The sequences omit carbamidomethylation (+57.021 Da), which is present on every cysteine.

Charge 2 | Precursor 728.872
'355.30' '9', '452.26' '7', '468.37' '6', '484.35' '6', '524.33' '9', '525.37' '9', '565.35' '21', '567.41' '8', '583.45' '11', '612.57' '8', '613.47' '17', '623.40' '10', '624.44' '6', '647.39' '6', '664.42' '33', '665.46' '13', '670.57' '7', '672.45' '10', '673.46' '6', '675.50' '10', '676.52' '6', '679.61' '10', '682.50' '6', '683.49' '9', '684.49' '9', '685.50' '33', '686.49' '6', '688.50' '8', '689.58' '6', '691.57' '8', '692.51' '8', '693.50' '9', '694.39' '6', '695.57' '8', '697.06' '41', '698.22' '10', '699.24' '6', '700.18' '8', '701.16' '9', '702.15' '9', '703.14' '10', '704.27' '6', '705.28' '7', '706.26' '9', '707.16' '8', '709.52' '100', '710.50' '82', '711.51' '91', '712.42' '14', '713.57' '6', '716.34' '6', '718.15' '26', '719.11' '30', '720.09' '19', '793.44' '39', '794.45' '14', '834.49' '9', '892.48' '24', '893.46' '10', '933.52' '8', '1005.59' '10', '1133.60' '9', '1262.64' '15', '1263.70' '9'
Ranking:
* GHEQLVGLVM(ox)TEK (0.99)
Chemical formula: C62H105N17O21S; Bond coverage: 7 of 12; Measured neutral mass: 1455.729 Da
Peak labels:
'355.30' '9' = ?, '452.26' '7' = b4, '468.37' '6' = ?, '484.35' '6' = ?, '524.33' '9' = y4, '525.37' '9' = ?, '565.35' '21' = b5, '567.41' '8' = y10^2, '583.45' '11' = ?, '612.57' '8' = ?, '613.47' '17' = ?, '623.40' '10' = y5, '624.44' '6' = ?, '647.39' '6' = b6-17, '664.42' '33' = b6, '665.46' '13' = b6 M+1, '670.57' '7' = ?, '672.45' '10' = ?, '673.46' '6' = ?, '675.50' '10' = ?, '676.52' '6' = ?, '679.61' '10' = ?, '682.50' '6' = ?, '683.49' '9' = ?, '684.49' '9' = ?, '685.50' '33' = ?, '686.49' '6' = ?, '688.50' '8' = ?, '689.58' '6' = ?, '691.57' '8' = y12-18^2, '692.51' '8' = ?, '693.50' '9' = ?, '694.39' '6' = ?, '695.57' '8' = ?, '697.06' '41' = ?, '698.22' '10' = ?, '699.24' '6' = ?, '700.18' '8' = ?, '701.16' '9' = ?, '702.15' '9' = ?, '703.14' '10' = ?, '704.27' '6' = ?, '705.28' '7' = ?, '706.26' '9' = ?, '707.16' '8' = ?, '709.52' '100' = ?, '710.50' '82' = ?, '711.51' '91' = ?, '712.42' '14' = ?, '713.57' '6' = ?, '716.34' '6' = ?, '718.15' '26' = ?, '719.11' '30' = ?, '720.09' '19' = ?, '793.44' '39' = y7, '794.45' '14' = y7 M+1, '834.49' '9' = b8, '892.48' '24' = y8, '893.46' '10' = y8 M+1, '933.52' '8' = b9, '1005.59' '10' = y9, '1133.60' '9' = y10, '1262.64' '15' = y11, '1263.70' '9' = y11 M+1

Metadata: Cells pelleted and boiled in SDS buffer; SDS-PAGE with six gel slices per lane; TCEP reduction, iodoacetamide alkylation, trypsin digestion; label-free HPLC-ESI-MS/MS on an LTQ Orbitrap Velos Pro. Digest: trypsin. MS/MS acquired on LTQ Orbitrap Velos. Fragments were measured at unit resolution, so match them within 0.5 m/z.